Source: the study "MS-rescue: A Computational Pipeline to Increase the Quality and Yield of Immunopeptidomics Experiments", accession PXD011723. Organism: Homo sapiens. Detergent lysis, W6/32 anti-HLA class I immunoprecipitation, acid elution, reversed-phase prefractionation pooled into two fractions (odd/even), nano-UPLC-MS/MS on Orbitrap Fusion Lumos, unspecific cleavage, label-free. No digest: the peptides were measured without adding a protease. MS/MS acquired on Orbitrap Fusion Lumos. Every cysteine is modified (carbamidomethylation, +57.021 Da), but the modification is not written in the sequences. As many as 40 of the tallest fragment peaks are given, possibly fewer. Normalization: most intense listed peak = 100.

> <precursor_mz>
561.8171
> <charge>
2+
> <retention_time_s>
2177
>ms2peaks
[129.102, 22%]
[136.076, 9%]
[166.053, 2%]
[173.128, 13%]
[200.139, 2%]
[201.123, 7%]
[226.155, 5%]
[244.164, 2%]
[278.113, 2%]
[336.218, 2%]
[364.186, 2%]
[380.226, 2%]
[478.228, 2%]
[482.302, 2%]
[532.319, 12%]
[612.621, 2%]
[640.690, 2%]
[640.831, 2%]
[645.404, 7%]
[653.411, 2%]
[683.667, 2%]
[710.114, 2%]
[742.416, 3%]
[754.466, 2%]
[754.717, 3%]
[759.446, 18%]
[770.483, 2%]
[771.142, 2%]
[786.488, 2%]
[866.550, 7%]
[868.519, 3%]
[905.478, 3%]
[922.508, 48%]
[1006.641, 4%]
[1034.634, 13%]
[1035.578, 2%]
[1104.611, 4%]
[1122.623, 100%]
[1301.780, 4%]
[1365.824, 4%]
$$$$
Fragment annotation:
532.319  y(4)+
645.404  y(5)+
759.446  y(6)+
380.226  y(6)++
922.508  y(7)+
201.123  b(2)+
364.186  b(3)+
478.228  b(4)+
742.416  y(6)-NH3+
905.478  y(7)-NH3+
173.128  a(2)+
1122.623  p+
278.113  internal-YN
136.076  Imm-Y
Candidate: SIYNLKTRE-[Amidated]
Confidence: 99%
Competing matches: none found
Mods: amidation on the C-terminus
Formula: C49H83N15O15
Precursor error: +0.3 ppm
Explained intensity: 71%
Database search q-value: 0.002
Order not fixed by the main ion series: S1-I2, K6-E9